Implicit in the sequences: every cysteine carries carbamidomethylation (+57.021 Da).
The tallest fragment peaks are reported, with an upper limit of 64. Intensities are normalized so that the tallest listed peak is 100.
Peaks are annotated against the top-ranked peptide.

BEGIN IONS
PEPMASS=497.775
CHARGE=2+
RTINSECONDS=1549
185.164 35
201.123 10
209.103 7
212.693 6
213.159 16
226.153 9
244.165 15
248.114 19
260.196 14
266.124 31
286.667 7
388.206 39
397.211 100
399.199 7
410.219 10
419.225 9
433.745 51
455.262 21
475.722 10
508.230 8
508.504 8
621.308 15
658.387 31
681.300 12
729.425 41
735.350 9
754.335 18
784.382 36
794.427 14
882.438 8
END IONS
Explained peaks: [(248.114, "b3-H2O"), (260.196, "y2"), (266.124, "b3"), (399.199, "internal GNLN"), (433.745, "y8(2+)"), (455.262, "internal NLNL"), (508.230, "b6"), (621.308, "b7"), (658.387, "y6"), (729.425, "y7"), (735.350, "b8")]
Suggested sequence: GAHAGNLNLK
Reliability: 0.99
Modifications: none | Share of listed intensity explained: 40% | Bond coverage: 6 of 9 | From protein: Protein disulfide-isomerase (CTHT_0067360, G0SGS2) | Position in protein: 288-297 | Species: Chaetomium thermophilum | Specificity: one end was not made by the enzyme | Stretches of unproven order: G1-A2, G5-N6, L9-K10

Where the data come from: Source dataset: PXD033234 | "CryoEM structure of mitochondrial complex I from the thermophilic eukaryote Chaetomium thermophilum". Species of origin: Thermochaetoides thermophila. Recorded for this sample: material: purified mitochondrial complex I. Enzyme: trypsin. Tandem mass spectra were obtained on Orbitrap Fusion Lumos by means of HCD fragmentation.